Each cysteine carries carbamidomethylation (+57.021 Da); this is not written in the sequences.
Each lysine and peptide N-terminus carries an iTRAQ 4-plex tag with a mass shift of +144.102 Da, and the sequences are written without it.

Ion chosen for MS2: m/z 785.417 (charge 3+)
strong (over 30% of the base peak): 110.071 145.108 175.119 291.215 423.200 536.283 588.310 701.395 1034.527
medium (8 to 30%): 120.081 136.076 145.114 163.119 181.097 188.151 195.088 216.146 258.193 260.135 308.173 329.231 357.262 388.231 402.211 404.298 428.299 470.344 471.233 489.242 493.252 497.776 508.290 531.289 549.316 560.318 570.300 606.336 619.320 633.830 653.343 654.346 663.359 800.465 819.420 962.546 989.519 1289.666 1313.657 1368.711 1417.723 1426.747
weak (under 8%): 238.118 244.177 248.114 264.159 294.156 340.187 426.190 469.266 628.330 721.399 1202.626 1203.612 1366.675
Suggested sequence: AGESVLVHGASGGVGLATCQIAR
Probability correct: 0.99
Calculated monoisotopic mass: 2353.2294 Da
Bonds covered: 14 of 22
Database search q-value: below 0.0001
From protein: Quinone oxidoreductase (Cryz, P47199)
Location: 148-170
Protein's organism: Mus musculus
Precursor neutral mass: 2353.229 Da
Assigned peaks: 110.071 (imm(H)), 145.108 (whole tag), 175.119 (y1), 188.151 (a1), 195.088 (int HG), 216.146 (b1), 294.156 (int VHG), 402.211 (b3), 469.266 (b8²⁺), 471.233 (b4-H2O), 489.242 (b4), 497.776 (b9²⁺), 536.283 (y10-NH3²⁺), 560.318 (a5), 570.300 (b5-H2O), 588.310 (b5), 633.830 (b13²⁺), 701.395 (b6), 800.465 (b7), 819.420 (y7), 989.519 (y9), 1202.626 (y12), 1289.666 (y13), 1417.723 (y15)

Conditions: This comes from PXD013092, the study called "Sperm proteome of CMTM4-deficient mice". Species of origin: Mus musculus. Sample details: material: sperm; itraq mix: Cmtm4 knockout and wild type. The peptides come from proteins digested with trypsin. The instrument was Q Exactive.